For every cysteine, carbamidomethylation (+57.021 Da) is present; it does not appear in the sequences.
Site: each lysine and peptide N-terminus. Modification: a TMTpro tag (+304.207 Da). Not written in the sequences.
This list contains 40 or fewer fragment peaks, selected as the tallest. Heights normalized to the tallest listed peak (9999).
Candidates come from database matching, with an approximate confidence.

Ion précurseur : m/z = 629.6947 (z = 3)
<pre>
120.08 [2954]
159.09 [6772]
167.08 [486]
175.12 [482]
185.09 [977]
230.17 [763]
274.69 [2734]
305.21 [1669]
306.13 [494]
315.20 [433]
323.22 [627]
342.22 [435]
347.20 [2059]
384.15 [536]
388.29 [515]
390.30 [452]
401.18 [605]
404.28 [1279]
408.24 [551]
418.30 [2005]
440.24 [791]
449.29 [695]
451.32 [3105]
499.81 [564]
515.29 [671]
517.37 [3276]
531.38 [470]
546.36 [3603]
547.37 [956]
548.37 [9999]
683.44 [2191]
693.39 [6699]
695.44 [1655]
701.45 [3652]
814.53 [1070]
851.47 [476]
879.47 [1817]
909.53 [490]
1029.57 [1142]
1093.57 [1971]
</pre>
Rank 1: LQM(+15.99)WVDVFPK (high, 99%)
Explained intensity: 67%; Cleavages seen: 9 of 9; Taxon: Homo sapiens; Precursor neutral mass: 1886.062 Da
What each peak is: 120.08 F immonium, 159.09 W immonium, 274.69 y(2)++, 305.21 cleaved tag, 390.30 a(1), 401.18 internal-WVD, 418.30 b(1), 451.32 y(1), 546.36 b(2), 548.37 y(2), 693.39 b(3), 695.44 y(3), 851.47 a(4), 879.47 b(4), 909.53 y(5), 1029.57 b(6)-CH4SO, 1093.57 b(6)

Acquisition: The sample is from Homo sapiens. The proteins had been digested by trypsin. Spectra from Orbitrap Exploris 480, fragmentation method HCD.